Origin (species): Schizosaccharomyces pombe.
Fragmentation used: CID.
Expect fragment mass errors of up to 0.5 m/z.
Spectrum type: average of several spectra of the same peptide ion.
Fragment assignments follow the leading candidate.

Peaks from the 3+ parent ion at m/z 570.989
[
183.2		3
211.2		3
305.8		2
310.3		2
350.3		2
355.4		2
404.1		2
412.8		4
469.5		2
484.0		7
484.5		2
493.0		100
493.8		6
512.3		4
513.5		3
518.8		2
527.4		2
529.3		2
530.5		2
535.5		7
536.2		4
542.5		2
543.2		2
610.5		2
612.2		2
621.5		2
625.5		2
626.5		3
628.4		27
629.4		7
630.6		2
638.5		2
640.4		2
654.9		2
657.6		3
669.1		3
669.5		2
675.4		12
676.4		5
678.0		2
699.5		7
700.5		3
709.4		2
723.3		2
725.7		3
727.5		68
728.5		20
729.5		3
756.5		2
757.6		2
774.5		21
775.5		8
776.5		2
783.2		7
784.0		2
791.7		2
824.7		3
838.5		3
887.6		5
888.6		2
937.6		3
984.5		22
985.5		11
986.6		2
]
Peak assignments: 412.8 [b8^2+], 493.0 [y8^2+], 512.3 [y4], 542.5 [y9^2+], 628.4 [b6], 629.4 [b6 iso1], 669.1 [b12^2+], 675.4 [y5], 676.4 [y5 iso1], 725.7 [b13^2+], 727.5 [b7], 728.5 [b7 iso1], 774.5 [y6], 775.5 [y6 iso1], 783.2 [b14^2+], 887.6 [y7], 888.6 [y7 iso1], 937.6 [b9], 984.5 [y8], 985.5 [y8 iso1]
Best match: RELATGVPIVYHLDK
Assignment confidence: confident, 99%
Mods: none; Intensity explained: 74%; Protein match: Phosphoglycerate mutase (gpm1, P36623); Residues: 185-199; Species: Schizosaccharomyces pombe; Residues the ladder does not order: R1-G6